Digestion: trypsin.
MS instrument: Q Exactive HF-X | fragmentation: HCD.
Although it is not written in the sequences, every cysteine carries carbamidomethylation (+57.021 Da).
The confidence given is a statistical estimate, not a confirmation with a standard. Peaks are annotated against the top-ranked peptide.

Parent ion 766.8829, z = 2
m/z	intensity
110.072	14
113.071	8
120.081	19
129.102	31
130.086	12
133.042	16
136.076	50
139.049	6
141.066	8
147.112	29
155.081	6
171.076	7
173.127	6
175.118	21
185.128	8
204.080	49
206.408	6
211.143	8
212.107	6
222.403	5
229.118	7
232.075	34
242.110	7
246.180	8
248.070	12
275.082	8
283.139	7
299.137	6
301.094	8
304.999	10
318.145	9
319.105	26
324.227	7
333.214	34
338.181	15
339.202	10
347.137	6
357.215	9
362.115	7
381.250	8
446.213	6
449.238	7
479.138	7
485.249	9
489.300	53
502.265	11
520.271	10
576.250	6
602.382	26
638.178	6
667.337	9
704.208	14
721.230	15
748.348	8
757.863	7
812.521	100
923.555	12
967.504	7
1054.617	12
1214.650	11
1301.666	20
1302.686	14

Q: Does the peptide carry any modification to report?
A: No modification to report.

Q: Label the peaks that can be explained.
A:
  147.112 y1 +K
  246.180 y2 +V
  333.214 y3 +S
  489.300 y5 +GV
  602.382 y6 +I
  812.521 y8 +PI
  1054.617 y10 +NQ
  1214.650 y11 +C
  1301.666 y12 +S
  232.075 b2 +CA
  319.105 b3 +S
  479.138 b4 +C
  721.230 b6 +NQ
  129.102 y1-H2O
  130.086 y1-NH3
  923.555 y9-NH3
  301.094 b3-H2O
  704.208 b6-NH3
  133.042 a1
  204.080 a2
  757.863 p-H2O++
  211.143 int. PI
  248.070 int. SC
  275.082 int. CN
  324.227 int. PII
  339.202 int. QPI
  381.250 int. PIIG

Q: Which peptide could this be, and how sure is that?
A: CASCNQPIIGVSVK
ID confidence: secure, 99%

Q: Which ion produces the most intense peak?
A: What appears at m/z 812.521 is y8, namely the last 8 residues (PIIGVSVK), charge 1+.

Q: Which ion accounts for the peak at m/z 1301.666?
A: m/z 1301.666 is due to y12, that is, the last 12 residues (SCNQPIIGVSVK), charge 1+.

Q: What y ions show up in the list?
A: y1, y2, y3, y5, y6, y8, y10, y11 and y12.

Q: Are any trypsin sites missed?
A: No missed sites.